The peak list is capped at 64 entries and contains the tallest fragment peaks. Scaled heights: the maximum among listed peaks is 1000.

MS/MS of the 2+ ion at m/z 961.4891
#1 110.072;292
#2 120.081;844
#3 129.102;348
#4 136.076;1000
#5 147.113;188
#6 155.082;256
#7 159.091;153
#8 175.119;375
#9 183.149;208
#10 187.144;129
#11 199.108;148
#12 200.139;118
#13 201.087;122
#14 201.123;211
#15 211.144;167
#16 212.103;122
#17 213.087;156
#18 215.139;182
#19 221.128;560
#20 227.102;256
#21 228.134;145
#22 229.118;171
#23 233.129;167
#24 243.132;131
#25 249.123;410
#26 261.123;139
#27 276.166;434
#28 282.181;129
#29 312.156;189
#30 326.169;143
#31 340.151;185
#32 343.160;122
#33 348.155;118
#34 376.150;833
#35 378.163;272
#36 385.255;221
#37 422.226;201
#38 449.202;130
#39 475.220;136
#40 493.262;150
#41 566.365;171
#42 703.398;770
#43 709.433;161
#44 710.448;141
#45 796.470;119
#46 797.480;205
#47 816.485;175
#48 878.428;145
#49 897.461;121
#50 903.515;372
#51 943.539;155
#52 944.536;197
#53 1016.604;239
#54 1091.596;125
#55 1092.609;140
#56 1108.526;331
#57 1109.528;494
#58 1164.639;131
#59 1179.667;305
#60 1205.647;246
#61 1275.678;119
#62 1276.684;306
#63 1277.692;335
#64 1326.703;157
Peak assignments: 147.113 y1+ +K, 422.226 y4+ +STS, 493.262 y5+ +A, 703.398 y7+ +PL, 816.485 y8+ +L, 903.515 y9+ +S, 1016.604 y10+ +L, 1179.667 y11+ +Y, 1326.703 y12+ +M[+15.9949], 249.123 b2+ +TF, 378.163 b3+ +E, 449.202 b4+ +A, 129.102 y1-H2O+, 221.128 a2+, 282.181 PLA internal, 348.155 FEA internal, 120.081 immonium F, 136.076 immonium Y
Possible peptides:
1. TFEAFM[+15.9949]YLSLPLASTSK 0.99
Modifications: oxidation on M6
Error: +4.9 ppm
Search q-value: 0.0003
Protein: Ubiquitin carboxyl-terminal hydrolase 8 (USP8, P40818)
Stretches of unproven order: T1-F2, P11-L12, S14-S16

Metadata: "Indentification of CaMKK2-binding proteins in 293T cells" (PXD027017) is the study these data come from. Sample source (organism): Homo sapiens. Experimental condition: strain: HEK293T; material: cells; genotype: overexpression of Flag-CaMKK2; treatment: pull-down with bait Flag-CaMKK2; extract: anti-Flag immunoprecipitate. Protein cleavage by trypsin. MS/MS on Q Exactive, fragmentation by HCD.